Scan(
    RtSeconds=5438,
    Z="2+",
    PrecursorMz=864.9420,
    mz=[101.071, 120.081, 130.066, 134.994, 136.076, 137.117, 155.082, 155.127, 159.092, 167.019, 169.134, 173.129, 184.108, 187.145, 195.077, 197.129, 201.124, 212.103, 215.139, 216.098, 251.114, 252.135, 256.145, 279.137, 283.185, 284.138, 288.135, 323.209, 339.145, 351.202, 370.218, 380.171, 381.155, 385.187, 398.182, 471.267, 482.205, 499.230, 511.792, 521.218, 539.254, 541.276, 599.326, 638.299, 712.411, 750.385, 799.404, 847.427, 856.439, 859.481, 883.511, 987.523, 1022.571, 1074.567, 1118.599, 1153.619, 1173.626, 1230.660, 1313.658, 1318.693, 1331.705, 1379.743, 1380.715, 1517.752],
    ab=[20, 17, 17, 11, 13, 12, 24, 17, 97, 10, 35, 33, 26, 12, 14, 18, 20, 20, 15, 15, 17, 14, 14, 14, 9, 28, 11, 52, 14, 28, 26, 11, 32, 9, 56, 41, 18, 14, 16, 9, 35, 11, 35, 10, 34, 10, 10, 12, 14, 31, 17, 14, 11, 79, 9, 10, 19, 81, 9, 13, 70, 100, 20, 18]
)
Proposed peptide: NPWTGVSQFLQTSQK[+8.0142] - 99%
Mods: a heavy SILAC label on K15
Elemental formula: C71[13C]6H117N19[15N]2O24
Calculated mass: 1727.8722 Da
Error: -1.6 ppm
Share of listed intensity explained: 60%
Backbone bonds with an ion: 13 of 14
Peak assignments:
155.13: y1
283.19: y2
370.22: y3
471.27: y4
599.33: y5
712.41: y6
859.48: y7
987.52: y8
1074.57: y9
1173.63: y10
1230.66: y11
1331.71: y12
212.10: b2
398.18: b3
499.23: b4
137.12: y1-H2O
750.39: y13-H2O^2
799.40: y14-NH3^2
195.08: b2-NH3
380.17: b3-H2O
381.16: b3-NH3
482.21: b4-NH3
638.30: b6-NH3
184.11: a2
856.44: prec-NH3^2
216.10: int(SQ)
256.15: int(PW-CO)
284.14: int(PW)
288.14: int(WT)
385.19: int(PWT)
541.28: int(PWTGV)
101.07: immonium Q
120.08: immonium F
159.09: immonium W

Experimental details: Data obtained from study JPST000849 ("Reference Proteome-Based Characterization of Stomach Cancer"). Derived from Homo sapiens. Experimental condition: strain: SNU-1; material: cells; health: stomach cancer; fraction: fraction 7. Digestion protease: trypsin. The fragmentation method was HCD, and the measurements were made on Q Exactive.